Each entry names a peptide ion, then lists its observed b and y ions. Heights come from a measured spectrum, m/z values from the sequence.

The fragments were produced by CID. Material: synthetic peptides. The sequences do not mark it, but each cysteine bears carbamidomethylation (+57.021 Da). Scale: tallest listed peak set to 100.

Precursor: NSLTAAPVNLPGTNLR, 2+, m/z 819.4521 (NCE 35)
```
288.203(0.6) y2
315.166(1.9) b3
402.246(1.2) y3
416.214(2.0) b4
487.251(2.1) b5
503.294(0.5) y4
558.288(15.8) b6
560.315(1.3) y5
576.330(1.7) y11^2
611.849(0.4) y12^2
655.341(0.7) b7
657.368(38.4) y6
662.373(2.3) y13^2
718.915(3.4) y14^2
754.409(3.5) b8
762.431(0.8) y15^2
770.452(5.4) y7
868.452(2.5) b9
884.495(6.8) y8
981.536(20.9) b10
983.563(1.0) y9
1078.589(0.7) b11
1080.616(100.0) y10
1135.611(0.5) b12
1151.653(20.9) y11
1222.690(8.1) y12
1236.658(0.7) b13
1323.738(6.4) y13
1350.701(0.9) b14
1436.822(0.1) y14
1463.785(1.1) b15
```

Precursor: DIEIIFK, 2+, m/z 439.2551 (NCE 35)
```
147.113(1.3) y1
229.118(28.6) b2
294.181(6.7) y2
325.200(0.2) y5^2
358.161(5.5) b3
381.742(0.9) y6^2
407.265(5.5) y3
471.245(3.9) b4
520.349(10.2) y4
584.329(3.9) b5
649.392(100.0) y5
731.397(2.6) b6
762.476(0.1) y6
```

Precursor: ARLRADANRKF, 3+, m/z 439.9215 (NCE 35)
```
166.086(6.1) y1
171.118(0.1) b3^2
225.645(0.7) y3^2
228.146(3.5) b2
249.169(6.7) b4^2
282.666(0.8) y4^2
284.688(0.7) b5^2
294.181(21.5) y2
318.185(10.3) y5^2
342.201(100.0) b6^2
377.720(3.5) b7^2
450.282(1.1) y3
489.267(1.3) y8^2
512.792(11.6) b9^2
545.809(14.9) y9^2
564.325(2.7) y4
568.368(9.2) b5
576.839(14.9) b10^2
635.362(28.8) y5
683.395(0.4) b6
750.389(1.2) y6
821.426(1.0) y7
1024.576(0.7) b9
```

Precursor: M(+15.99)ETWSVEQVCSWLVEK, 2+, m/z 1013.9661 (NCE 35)
```
375.224(17.5) y3
378.133(7.2) b3
488.308(13.5) y4
564.212(5.3) b4
639.313(1.6) y10^2
651.244(4.4) b5
674.387(14.2) y5
688.848(2.1) y11^2
732.364(15.7) y12^2
750.313(10.7) b6
761.419(27.8) y6
825.403(13.4) y13^2
875.927(9.7) y14^2
879.355(19.8) b7
921.450(82.0) y7
940.448(8.1) y15^2
1007.414(0.5) b8
1020.518(12.3) y8
1106.482(27.0) b9
1148.577(45.5) y9
1266.513(8.9) b10
1277.620(100.0) y10
1353.545(5.6) b11
1376.688(29.2) y11
1463.720(56.7) y12
1539.624(8.2) b12
1649.799(19.2) y13
1652.708(17.2) b13
1750.847(8.0) y14
1751.777(21.8) b14
1879.890(0.4) y15
1880.819(5.2) b15
```

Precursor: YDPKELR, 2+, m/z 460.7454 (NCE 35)
```
175.119(0.4) y1
273.174(0.3) y4^2
279.098(5.2) b2
288.203(7.7) y2
321.700(100.0) y5^2
376.150(0.1) b3
379.214(1.4) y6^2
417.246(4.1) y3
504.245(0.4) b4
545.341(2.3) y4
633.288(4.8) b5
642.393(14.9) y5
746.372(0.3) b6
757.420(0.2) y6
```

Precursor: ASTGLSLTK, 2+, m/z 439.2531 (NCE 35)
```
147.113(30.0) y1
159.076(100.0) b2
248.160(44.7) y2
260.124(14.3) b3
281.184(5.9) y5^2
309.695(6.2) y6^2
317.146(20.5) b4
361.245(77.9) y3
403.735(3.7) y8^2
430.230(59.6) b5
448.277(86.0) y4
517.262(8.9) b6
561.361(32.4) y5
618.382(81.9) y6
630.346(6.7) b7
719.430(86.8) y7
731.393(15.7) b8
806.462(1.6) y8
```

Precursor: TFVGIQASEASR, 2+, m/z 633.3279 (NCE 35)
```
249.123(29.1) b2
262.151(7.3) y2
333.188(10.3) y3
348.192(15.5) b3
405.213(8.8) b4
431.225(1.4) y8^2
462.231(15.2) y4
509.270(100.0) y10^2
518.297(34.4) b5
549.263(37.4) y5
582.804(4.7) y11^2
620.300(44.6) y6
646.356(8.5) b6
717.393(15.3) b7
748.358(84.7) y7
804.425(7.8) b8
861.442(14.9) y8
918.464(83.1) y9
933.468(6.9) b9
1004.505(7.3) b10
1017.532(46.7) y10
1091.537(4.6) b11
```

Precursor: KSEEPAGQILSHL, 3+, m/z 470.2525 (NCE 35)
```
132.102(0.1) y1
173.092(1.2) b3^2
216.134(1.3) b2
235.142(4.8) y4^2
269.161(50.0) y2
286.140(7.9) b5^2
291.684(26.7) y5^2
321.658(6.8) b6^2
345.177(6.5) b3
350.169(9.3) b7^2
355.713(18.1) y6^2
356.193(65.8) y3
384.224(23.3) y7^2
414.198(100.0) b8^2
419.743(1.5) y8^2
470.740(0.4) b9^2
474.219(8.5) b4
527.282(46.9) b10^2
570.798(8.4) b11^2
571.272(15.0) b5
582.361(79.8) y5
597.312(2.5) y11^2
639.328(51.8) b12^2
642.309(37.3) b6
699.331(17.1) b7
710.420(5.6) y6
767.441(8.6) y7
827.389(46.9) b8
838.478(1.1) y8
935.531(0.3) y9
940.473(6.0) b9
1053.557(0.1) b10
```

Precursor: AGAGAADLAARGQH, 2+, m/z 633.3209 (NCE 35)
```
200.103(2.6) b3
257.124(5.8) b4
284.135(2.1) y2
328.162(16.5) b5
341.157(12.9) y3
376.712(3.9) y7^2
399.199(9.9) b6
434.225(4.0) y8^2
463.246(0.7) b11^2
469.744(19.5) y9^2
497.258(44.4) y4
505.262(17.7) y10^2
514.226(28.5) b7
533.773(51.6) y11^2
555.786(18.2) b13^2
568.295(65.7) y5
569.292(51.0) y12^2
597.802(20.0) y13^2
627.310(1.9) b8
639.332(29.0) y6
698.347(15.3) b9
752.416(89.4) y7
769.384(8.8) b10
867.443(74.6) y8
925.485(36.0) b11
938.480(52.9) y9
982.506(14.7) b12
1009.517(8.5) y10
1066.539(6.6) y11
1110.565(100.0) b13
1137.576(2.2) y12
1194.597(0.1) y13
```

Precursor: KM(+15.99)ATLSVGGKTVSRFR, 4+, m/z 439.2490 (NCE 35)
```
160.101(0.2) y3^3
174.091(0.1) b3^2
175.119(3.5) y1
189.112(0.1) y4^3
222.134(0.2) y5^3
224.615(0.7) b4^2
276.138(0.9) b2
281.157(0.5) b5^2
283.164(0.7) y4^2
298.515(1.5) y7^3
317.523(3.8) y8^3
322.187(2.3) y2
324.673(3.5) b6^2
330.520(3.0) b10^3
332.698(1.4) y5^2
336.530(36.9) y9^3
347.175(1.4) b3
364.202(1.7) b11^3
369.552(28.0) y10^3
374.207(2.5) b7^2
383.222(9.5) y6^2
397.225(0.9) b12^3
398.563(23.2) y11^3
402.718(3.1) b8^2
426.236(5.2) b13^3
436.258(0.1) y12^3
447.269(1.8) y7^2
448.222(4.9) b4
469.940(4.2) y13^3
475.780(16.7) y8^2
478.270(2.0) b14^3
478.288(2.0) y3
493.619(13.7) y14^3
495.276(1.6) b10^2
504.291(100.0) y9^2
527.292(2.3) b15^3
542.631(26.4) y15^3
545.800(2.5) b11^2
553.825(19.6) y10^2
561.307(8.0) b5
595.334(4.3) b12^2
597.341(20.5) y11^2
648.339(13.5) b6
653.883(8.7) y12^2
664.389(0.4) y5
704.407(9.9) y13^2
739.926(2.1) y14^2
747.407(2.4) b7
765.437(0.5) y6
790.435(0.1) b15^2
804.428(0.5) b8
813.443(0.2) y15^2
861.450(0.3) b9
950.553(0.1) y8
```

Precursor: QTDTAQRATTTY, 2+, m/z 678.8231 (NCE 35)
```
230.114(7.9) b2
283.129(82.0) y2
345.140(4.1) b3
384.177(44.8) y3
401.196(1.3) b7^2
420.714(0.9) y7^2
446.188(4.8) b4
456.233(5.3) y8^2
485.224(23.0) y4
487.239(9.4) b9^2
506.757(15.2) y9^2
517.225(12.5) b5
537.762(29.4) b10^2
556.261(28.0) y5
564.270(5.1) y10^2
588.286(87.6) b11^2
614.794(6.8) y11^2
645.284(13.2) b6
712.362(56.3) y6
801.385(24.8) b7
840.421(48.3) y7
872.422(46.6) b8
911.458(21.7) y8
973.470(100.0) b9
1012.506(22.6) y9
1074.517(69.4) b10
1127.533(30.5) y10
1175.565(2.5) b11
1228.580(2.0) y11
```

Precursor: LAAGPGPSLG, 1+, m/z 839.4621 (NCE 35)
```
256.166(0.1) b3
276.155(0.3) y3
313.187(0.1) b4
373.208(12.3) y4
410.240(0.8) b5
430.230(3.0) y5
467.261(9.1) b6
527.282(100.0) y6
564.314(1.4) b7
584.304(84.6) y7
651.346(11.4) b8
655.341(57.6) y8
726.378(3.0) y9
764.430(54.5) b9
```